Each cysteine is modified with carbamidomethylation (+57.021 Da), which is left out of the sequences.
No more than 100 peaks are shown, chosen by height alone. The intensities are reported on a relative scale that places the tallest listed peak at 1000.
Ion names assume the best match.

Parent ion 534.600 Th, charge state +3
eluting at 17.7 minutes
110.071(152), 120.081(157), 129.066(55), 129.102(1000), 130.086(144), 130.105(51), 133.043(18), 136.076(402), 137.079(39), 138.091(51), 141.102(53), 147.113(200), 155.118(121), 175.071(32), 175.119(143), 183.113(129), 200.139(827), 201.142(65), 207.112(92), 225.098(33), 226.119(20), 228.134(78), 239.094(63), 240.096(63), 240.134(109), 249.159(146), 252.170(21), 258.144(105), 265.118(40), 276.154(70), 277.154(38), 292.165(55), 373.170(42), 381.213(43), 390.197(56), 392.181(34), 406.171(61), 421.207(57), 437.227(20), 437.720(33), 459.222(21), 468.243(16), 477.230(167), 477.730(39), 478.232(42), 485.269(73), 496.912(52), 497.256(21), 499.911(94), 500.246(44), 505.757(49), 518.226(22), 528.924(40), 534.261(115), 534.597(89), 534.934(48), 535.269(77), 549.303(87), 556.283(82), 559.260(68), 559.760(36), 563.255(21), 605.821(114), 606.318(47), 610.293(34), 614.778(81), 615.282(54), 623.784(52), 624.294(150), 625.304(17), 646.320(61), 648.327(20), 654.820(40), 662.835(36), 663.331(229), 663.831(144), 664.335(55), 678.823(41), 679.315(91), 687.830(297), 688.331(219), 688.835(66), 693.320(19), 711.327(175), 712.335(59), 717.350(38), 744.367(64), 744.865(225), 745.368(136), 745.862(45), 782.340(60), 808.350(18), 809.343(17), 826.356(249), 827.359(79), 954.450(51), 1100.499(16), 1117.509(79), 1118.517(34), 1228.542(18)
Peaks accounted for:
- 120.08: F immonium
- 129.10: y(1)-H2O
- 130.09: y(1)-NH3
- 130.11: y(1)-H2O M+1
- 136.08: Y immonium
- 137.08: Y immonium M+1
- 147.11: y(1)
- 200.14: a(2)
- 201.14: a(2) M+1
- 228.13: b(2)
- 258.14: y(2)-H2O
- 276.15: y(2)
- 292.17: int YK
- 373.17: y(3)-NH3
- 390.20: y(3)
- 421.21: int KEY
- 437.23: b(7)-H2O 2+
- 437.72: b(7)-NH3 2+
- 459.22: y(4)-H2O
- 468.24: b(4)-NH3
- 477.23: y(4)
- 478.23: y(4) M+1
- 485.27: b(4)
- 528.92: precursor-NH3 3+
- 534.60: precursor 3+
- 534.93: precursor 3+ M+1
- 535.27: precursor 3+ M+2
- 549.30: int KEYK
- 559.26: y(9) 2+
- 559.76: y(9) 2+ M+1
- 614.78: y(10)-H2O 2+
- 615.28: y(10)-H2O 2+ M+1
- 623.78: y(10) 2+
- 624.29: y(5)
- 648.33: b(5)
- 654.82: b(11)-H2O 2+
- 678.82: y(11)-H2O 2+
- 679.32: y(11)-NH3 2+
- 687.83: y(11) 2+
- 688.33: y(11) 2+ M+1
- 688.84: y(11) 2+ M+2
- 693.32: y(6)-H2O
- 711.33: y(6)
- 712.34: y(6) M+1
- 744.37: y(12) 2+
- 808.35: y(7)-H2O
- 826.36: y(7)
- 827.36: y(7) M+1
- 954.45: y(8)
- 1100.50: y(9)-NH3
- 1117.51: y(9)
- 1118.52: y(9) M+1
- 1228.54: y(10)-H2O
Match: NIKEYKDSFSNEK
P(correct): 0.99
Competing matches: -
Explained intensity: 65%
Backbone bonds with an ion: 12 of 12
Organism: Homo sapiens
Precursor neutral mass: 1600.778 Da

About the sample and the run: The sample was sourced from Homo sapiens. Sample details: material: urine; clinical group: healthy; extract: protein fraction (ultrafiltration retentate, digested); fraction: fraction 7-9; method: LC-MS/MS, Q Exactive. Fragmentation mode: HCD.